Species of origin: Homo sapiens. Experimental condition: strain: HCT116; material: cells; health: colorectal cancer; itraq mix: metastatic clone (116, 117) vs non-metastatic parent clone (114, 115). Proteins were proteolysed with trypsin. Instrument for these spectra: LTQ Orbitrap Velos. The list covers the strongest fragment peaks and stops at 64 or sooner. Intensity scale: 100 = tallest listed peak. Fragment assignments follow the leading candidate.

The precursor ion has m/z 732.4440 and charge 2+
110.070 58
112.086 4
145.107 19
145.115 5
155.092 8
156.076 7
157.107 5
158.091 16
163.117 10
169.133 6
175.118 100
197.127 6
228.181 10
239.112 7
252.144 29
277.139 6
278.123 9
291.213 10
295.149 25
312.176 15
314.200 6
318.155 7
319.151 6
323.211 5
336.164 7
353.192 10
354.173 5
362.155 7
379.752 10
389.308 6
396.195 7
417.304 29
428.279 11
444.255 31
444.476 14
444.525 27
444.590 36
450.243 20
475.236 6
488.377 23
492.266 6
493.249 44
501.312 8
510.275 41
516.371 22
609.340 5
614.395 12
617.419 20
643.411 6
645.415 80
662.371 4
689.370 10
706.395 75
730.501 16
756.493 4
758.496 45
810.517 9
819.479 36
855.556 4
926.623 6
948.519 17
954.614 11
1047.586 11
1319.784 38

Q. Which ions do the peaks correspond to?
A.
175.118 y1 +R
312.176 y2 +H
510.275 y4 +PT
609.340 y5 +V
706.395 y6 +P
819.479 y7 +L
948.519 y8 +E
1047.586 y9 +V
417.304 b1 +[iTRAQ4plex]-K[iTRAQ4plex]
516.371 b2 +V
645.415 b3 +E
758.496 b4 +L
855.556 b5 +P
428.279 b5²⁺
954.614 b6 +V
157.107 y1-H2O
158.091 y1-NH3
295.149 y2-NH3
396.195 y3-NH3
492.266 y4-H2O
493.249 y4-NH3
689.370 y6-NH3
389.308 a1
488.377 a2
617.419 a3
730.501 a4
926.623 a6
169.133 internal PV-CO
197.127 internal PV
239.112 internal TH
318.155 internal PTH-H2O
336.164 internal PTH
110.070 immonium H
112.086 immonium R-NH3
145.107 intact tag

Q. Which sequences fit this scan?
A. [iTRAQ4plex]-K[iTRAQ4plex]VELPVPTHR [secure, 99%]

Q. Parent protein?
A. Large ribosomal subunit protein uL4m (MRPL4, Q9BYD3), residues 50 to 59.

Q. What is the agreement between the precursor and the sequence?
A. Using the theoretical m/z of 732.4505, one obtains an error of -8.8 ppm.

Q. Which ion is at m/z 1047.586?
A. Ion: y9. m/z: 1047.586. Corresponds to the last 9 residues (VELPVPTHR), charge 1+.

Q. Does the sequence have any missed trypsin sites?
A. 1, after K1.